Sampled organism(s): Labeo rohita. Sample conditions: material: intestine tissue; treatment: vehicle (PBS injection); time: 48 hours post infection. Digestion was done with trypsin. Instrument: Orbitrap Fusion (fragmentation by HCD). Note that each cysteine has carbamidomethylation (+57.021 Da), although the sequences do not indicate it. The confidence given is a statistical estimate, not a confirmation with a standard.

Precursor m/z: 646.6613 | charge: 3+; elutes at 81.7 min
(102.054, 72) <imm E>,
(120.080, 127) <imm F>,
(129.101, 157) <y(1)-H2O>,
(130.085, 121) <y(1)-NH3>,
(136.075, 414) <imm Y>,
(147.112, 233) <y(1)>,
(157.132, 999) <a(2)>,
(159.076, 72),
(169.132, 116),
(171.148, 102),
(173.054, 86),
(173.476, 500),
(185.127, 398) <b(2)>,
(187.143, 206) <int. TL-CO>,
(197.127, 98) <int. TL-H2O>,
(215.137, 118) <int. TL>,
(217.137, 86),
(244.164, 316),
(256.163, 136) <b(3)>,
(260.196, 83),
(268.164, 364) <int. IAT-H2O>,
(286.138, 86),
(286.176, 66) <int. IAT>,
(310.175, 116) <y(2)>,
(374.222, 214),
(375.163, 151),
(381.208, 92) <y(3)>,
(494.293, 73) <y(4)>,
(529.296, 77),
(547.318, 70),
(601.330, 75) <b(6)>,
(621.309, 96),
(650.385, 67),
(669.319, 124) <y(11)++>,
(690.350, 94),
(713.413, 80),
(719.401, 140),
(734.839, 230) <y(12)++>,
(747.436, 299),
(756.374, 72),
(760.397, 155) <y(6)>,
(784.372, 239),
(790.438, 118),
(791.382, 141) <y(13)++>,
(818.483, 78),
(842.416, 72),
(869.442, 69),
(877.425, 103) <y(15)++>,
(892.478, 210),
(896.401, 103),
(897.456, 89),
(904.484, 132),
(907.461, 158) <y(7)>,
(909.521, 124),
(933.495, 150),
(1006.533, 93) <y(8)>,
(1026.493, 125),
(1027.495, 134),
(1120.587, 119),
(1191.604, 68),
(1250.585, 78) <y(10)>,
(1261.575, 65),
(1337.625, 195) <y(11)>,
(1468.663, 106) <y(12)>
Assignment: AIATLMSDEVFHEIAYK
Chance of being right: 0.99
Also possible: nothing close
Modified residues: none
Molecular formula: C88H136N20O27S
Precursor mass error: +0.8 ppm
Explained intensity: 53%
Observed mass: 1936.962 Da